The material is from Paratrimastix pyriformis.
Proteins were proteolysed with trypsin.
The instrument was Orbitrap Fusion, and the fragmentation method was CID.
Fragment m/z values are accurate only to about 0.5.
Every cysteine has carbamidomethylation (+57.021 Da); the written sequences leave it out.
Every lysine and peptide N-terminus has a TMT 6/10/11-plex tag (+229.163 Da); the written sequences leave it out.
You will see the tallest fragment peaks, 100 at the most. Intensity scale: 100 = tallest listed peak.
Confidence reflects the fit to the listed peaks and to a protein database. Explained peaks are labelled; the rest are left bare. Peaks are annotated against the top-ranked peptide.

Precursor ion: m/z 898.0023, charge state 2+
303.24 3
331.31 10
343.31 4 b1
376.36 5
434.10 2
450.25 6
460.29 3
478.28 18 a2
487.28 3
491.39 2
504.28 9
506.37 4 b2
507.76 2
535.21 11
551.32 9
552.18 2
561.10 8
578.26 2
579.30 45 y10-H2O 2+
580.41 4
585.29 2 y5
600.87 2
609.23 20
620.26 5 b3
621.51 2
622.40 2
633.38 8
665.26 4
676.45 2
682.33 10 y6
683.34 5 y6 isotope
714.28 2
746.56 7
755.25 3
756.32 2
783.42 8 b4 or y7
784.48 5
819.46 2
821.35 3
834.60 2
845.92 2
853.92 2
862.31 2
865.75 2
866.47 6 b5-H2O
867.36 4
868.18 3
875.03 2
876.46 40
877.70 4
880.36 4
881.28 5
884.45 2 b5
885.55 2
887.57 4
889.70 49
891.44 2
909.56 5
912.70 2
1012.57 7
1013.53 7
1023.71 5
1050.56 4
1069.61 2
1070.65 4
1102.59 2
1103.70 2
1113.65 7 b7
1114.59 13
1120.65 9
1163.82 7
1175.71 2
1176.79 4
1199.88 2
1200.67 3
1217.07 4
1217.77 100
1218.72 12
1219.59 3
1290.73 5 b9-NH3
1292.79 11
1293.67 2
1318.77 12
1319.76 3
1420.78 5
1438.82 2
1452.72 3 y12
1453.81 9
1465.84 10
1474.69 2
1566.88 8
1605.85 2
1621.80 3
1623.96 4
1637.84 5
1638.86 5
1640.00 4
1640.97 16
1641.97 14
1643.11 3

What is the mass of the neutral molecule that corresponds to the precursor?
Multiplying (m/z − 1.00728) by 2 gives a neutral mass of 1793.990 Da.

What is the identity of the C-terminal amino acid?
Arginine (R).

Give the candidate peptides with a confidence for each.
LYNYTQTPPTLVR
ID confidence: confident, 98%

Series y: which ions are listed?
y5, y6 and y12.

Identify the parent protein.
Coatomer subunit delta (CopD) (PAPYR_8079, A0ABQ8UIF6), residues 123 to 135.